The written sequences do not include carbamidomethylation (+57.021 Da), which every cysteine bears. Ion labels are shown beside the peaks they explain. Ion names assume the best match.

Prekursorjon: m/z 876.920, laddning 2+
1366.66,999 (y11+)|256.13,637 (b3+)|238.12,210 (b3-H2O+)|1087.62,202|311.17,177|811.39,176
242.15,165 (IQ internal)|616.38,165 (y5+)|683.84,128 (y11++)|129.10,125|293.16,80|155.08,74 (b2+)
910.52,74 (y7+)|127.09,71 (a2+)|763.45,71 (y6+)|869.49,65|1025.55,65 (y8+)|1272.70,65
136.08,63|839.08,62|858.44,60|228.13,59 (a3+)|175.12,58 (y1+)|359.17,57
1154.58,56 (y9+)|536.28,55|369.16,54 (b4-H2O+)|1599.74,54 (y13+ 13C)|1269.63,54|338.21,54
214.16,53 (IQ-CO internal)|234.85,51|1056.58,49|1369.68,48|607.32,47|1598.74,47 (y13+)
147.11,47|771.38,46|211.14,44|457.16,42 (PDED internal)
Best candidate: GPTMPDEDFFSLIQR
How sure: 99%
Molecular formula: C78H117N19O25S
Theoretical neutral mass: 1751.8189 Da
Backbone bonds with an ion: 9 of 14
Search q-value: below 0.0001
Residues whose order the peaks leave open: G1-P2, P5-D6, S11-Q14

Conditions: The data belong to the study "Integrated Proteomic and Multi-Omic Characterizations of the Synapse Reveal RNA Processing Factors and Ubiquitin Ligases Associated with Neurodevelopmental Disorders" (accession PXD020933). Species listed for the study: Homo sapiens and Mus musculus. The sample: strain: hiPSC-derived induced neurons; material: induced neurons; time: 3 weeks; extract: postsynaptic density fraction. Protease used: trypsin. Acquired on Q Exactive with HCD.